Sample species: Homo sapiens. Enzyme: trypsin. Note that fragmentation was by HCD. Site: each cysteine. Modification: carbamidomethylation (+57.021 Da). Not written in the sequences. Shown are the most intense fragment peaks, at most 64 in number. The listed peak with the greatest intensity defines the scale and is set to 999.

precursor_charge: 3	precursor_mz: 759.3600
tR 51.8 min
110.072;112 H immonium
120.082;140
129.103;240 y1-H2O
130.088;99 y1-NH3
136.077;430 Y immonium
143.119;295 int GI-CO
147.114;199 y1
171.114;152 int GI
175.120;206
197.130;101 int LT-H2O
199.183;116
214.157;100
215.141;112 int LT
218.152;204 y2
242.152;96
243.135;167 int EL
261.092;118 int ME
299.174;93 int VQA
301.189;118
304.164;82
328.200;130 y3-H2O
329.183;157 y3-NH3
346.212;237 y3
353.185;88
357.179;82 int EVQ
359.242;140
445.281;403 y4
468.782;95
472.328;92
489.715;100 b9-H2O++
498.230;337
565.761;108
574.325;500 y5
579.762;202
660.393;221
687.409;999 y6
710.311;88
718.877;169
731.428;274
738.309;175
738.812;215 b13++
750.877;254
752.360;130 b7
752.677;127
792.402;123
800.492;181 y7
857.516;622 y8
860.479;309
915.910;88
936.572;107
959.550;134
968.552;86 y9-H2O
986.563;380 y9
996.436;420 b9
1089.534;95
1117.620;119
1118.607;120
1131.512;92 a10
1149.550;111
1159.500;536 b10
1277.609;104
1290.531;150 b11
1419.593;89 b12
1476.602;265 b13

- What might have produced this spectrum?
  #1 (ac)-GATELTHEDYMEGILEVQAK 0.90